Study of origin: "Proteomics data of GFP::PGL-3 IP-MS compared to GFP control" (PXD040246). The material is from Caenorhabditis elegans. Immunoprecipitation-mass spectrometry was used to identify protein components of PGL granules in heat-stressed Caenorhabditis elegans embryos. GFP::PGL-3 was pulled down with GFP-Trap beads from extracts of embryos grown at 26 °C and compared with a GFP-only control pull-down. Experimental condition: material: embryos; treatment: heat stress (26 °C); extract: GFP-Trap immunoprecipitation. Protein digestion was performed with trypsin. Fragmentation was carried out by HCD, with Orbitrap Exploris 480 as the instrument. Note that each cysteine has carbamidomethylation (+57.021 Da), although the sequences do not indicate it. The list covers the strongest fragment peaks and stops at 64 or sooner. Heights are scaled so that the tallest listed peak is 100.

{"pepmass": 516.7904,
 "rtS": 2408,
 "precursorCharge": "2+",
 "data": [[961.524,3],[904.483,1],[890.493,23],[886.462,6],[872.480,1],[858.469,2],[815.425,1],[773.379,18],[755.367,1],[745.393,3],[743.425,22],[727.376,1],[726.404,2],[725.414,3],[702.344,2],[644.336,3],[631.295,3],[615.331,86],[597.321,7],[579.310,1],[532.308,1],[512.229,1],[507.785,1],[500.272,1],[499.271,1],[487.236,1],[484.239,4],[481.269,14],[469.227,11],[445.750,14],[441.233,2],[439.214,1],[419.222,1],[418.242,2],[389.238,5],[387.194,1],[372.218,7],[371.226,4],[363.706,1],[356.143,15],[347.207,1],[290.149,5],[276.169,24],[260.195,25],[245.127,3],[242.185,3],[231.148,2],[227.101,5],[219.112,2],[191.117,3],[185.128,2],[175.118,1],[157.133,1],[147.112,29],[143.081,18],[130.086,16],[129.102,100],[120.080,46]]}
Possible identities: {"AAFKPEELK": "very high, 99%"}
Molecular formula: C48H77N11O14 | Calculated monoisotopic mass: 1031.5651 Da | Mass error: +1.1 ppm | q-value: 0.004 | Species: Caenorhabditis elegans | Observed mass: 1031.566 Da | Order not shown by the fragments: P5-E6
Peak assignments:
120.080	immonium F
129.102	y1-18
130.086	y1-17
143.081	b2
147.112	y1
191.117	int AF-28
219.112	int AF
227.101	int PE
242.185	y2-18
260.195	y2
276.169	int FK
290.149	b3
347.207	int AFK
356.143	int PEE
363.706	y6-17^2
371.226	y3-18
372.218	y6^2
387.194	b7^2
389.238	y3
418.242	b4
445.750	y7^2
469.227	int PEEL
481.269	y8^2
484.239	int KPEE
500.272	y4-18
507.785	parent-18^2
597.321	y5-18
615.331	y5
644.336	b6
725.414	y6-18
726.404	y6-17
743.425	y6
755.367	b7-18
773.379	b7
858.469	a8
872.480	y7-18
886.462	b8
890.493	y7
961.524	y8